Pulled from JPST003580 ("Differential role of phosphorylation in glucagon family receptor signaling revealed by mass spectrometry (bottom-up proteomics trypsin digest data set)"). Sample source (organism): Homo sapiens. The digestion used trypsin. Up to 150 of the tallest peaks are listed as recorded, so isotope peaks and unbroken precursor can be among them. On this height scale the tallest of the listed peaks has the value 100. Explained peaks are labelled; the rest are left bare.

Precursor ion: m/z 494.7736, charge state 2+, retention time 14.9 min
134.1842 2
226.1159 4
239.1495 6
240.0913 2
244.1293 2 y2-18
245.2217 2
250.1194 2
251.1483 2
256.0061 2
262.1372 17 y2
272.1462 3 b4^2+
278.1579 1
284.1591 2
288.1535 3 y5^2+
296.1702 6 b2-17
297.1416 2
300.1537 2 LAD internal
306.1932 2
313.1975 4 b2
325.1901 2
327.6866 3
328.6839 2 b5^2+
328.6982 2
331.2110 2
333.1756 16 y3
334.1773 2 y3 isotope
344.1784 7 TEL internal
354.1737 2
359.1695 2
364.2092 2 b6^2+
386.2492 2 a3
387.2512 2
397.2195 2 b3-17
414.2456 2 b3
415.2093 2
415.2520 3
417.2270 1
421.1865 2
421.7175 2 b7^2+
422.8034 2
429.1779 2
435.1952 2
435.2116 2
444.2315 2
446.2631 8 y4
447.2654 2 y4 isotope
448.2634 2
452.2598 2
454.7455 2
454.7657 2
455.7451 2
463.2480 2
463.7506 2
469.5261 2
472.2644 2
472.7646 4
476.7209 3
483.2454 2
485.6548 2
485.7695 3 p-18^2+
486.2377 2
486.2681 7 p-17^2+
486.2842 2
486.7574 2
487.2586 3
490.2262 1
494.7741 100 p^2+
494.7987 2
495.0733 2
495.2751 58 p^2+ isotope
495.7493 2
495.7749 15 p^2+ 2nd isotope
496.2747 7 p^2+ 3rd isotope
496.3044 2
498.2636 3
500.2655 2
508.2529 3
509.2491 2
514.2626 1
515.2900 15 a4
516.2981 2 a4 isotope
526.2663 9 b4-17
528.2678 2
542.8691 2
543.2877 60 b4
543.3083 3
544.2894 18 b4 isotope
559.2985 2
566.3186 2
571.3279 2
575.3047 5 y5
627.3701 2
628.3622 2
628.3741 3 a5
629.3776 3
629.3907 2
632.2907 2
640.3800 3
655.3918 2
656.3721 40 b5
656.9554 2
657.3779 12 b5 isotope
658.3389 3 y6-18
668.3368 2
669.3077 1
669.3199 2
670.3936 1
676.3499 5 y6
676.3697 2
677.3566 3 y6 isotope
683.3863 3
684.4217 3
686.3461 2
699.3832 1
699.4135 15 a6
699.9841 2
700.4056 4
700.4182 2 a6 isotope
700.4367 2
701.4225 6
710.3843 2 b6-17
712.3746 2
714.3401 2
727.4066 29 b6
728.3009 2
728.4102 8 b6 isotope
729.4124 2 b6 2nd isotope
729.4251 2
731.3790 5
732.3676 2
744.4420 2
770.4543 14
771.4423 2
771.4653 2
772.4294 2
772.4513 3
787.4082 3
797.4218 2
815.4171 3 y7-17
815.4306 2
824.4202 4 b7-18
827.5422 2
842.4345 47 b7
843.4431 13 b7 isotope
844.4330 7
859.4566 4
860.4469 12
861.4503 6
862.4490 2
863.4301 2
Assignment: [Carbamidomethyl]-VRTELADK
Probability: 0.75
Other possibilities: other (prob. 0.25)
Observed mass: 987.533 Da